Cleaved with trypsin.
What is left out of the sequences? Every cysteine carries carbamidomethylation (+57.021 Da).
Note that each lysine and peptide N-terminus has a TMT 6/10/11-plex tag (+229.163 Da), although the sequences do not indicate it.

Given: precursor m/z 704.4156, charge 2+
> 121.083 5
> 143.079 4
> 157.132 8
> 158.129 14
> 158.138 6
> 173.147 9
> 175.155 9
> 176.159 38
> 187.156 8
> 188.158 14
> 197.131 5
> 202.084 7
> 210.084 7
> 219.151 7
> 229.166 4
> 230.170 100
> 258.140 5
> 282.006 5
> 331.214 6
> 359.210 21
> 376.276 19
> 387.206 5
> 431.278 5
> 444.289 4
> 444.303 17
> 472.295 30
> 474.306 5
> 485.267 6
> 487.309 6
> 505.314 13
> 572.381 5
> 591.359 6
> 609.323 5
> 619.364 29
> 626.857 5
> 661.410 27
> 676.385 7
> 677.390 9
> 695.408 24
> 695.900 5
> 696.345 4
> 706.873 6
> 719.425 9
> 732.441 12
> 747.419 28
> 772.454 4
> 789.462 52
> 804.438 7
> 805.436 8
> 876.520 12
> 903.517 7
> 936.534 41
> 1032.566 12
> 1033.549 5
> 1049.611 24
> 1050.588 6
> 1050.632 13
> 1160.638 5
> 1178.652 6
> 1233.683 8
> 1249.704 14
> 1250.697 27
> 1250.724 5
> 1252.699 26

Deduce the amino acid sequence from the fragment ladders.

The uncharged mass of the precursor at m/z 704.4156 (2+) is 1406.817 Da.

y ladder (C-terminus first), start = water + proton (19.018):
y1 376.276: +357.258 = K(+229.16)
y2 505.314: +129.038 = E
y? 661.410: +156.096 = perhaps R, or G + V (order unknown)
y? 732.441: +71.031 = A
y? 789.462: +57.021 = G
y? 936.534: +147.072 = F
y? 1049.611: +113.077 = L/I
Step from the final y ion to the whole peptide (MH+): 358.21 = E with the terminal +229.16

The b ions, taken from the N-terminus, build up from a proton (1.007):
b1 359.210: +358.203 = E with the terminal +229.16
b2 472.295: +113.085 = L/I
b3 619.364: +147.069 = F
b4 676.385: +57.021 = G
b5 747.419: +71.034 = A
b6 804.438: +57.019 = G
b7 903.517: +99.079 = V
b8 1032.566: +129.049 = E
From the last b ion to the whole peptide (MH+ - H2O): 357.25 = K(+229.16)

Assigned peptide ELFGAGVEK, theoretical mass 1406.818 Da. Note that the steps do not separate L from I.

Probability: 99%
Explained peaks: intact tag at 230.170 | y4++ at 331.214 | b1 at 359.210 | y1 at 376.276 | a2 at 444.303 | b2 at 472.295 | y2-H2O at 487.309 | y2 at 505.314 | a3 at 591.359 | b3 at 619.364 | y4 at 661.410 | b4 at 676.385 | precursor-H2O++ at 695.408 | precursor-NH3++ at 695.900 | a5 at 719.425 | y5 at 732.441 | b5 at 747.419 | y6-NH3 at 772.454 | y6 at 789.462 | b6 at 804.438 | b7 at 903.517 | y7 at 936.534 | b8 at 1032.566 | y8 at 1049.611